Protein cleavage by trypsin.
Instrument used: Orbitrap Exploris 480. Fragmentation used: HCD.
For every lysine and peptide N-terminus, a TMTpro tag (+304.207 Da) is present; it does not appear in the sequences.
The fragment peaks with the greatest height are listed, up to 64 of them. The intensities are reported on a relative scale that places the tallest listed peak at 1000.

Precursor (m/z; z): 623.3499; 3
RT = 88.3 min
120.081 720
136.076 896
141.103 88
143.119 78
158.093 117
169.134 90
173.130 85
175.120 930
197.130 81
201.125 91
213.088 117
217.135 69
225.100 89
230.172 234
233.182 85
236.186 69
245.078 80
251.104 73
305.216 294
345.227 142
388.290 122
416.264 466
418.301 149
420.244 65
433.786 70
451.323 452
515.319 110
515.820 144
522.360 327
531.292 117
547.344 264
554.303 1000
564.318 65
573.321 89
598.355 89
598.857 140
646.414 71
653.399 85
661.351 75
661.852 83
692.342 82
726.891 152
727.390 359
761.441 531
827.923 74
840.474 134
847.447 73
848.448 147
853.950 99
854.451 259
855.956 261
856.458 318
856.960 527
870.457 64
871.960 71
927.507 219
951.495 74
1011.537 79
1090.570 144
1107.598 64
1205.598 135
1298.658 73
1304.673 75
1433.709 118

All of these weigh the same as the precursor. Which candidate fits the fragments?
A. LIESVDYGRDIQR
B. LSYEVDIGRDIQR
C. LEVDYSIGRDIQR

Option C, LEVDYSIGRDIQR.

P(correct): 99%
Fragment annotation: y1 = 175.120; y3 = 416.264; y4 = 531.292; y9 = 1107.598; y9++ = 554.303; y11++ = 661.351; b1 = 418.301; b2 = 547.344; b3 = 646.414; b4 = 761.441; b6 = 1011.537; b10++ = 726.891; y1-NH3 = 158.093; y6-NH3 = 727.390; y7-NH3 = 840.474; y7-H2O++ = 420.244; y8-NH3 = 927.507; y9-NH3 = 1090.570; y10-NH3 = 1205.598; y11-NH3 = 1304.673; y12-NH3 = 1433.709; internal-SI-CO = 173.130; internal-SI = 201.125; internal-YS = 251.104; immonium Y = 136.076; intact tag = 305.216; y11++ isotope = 661.852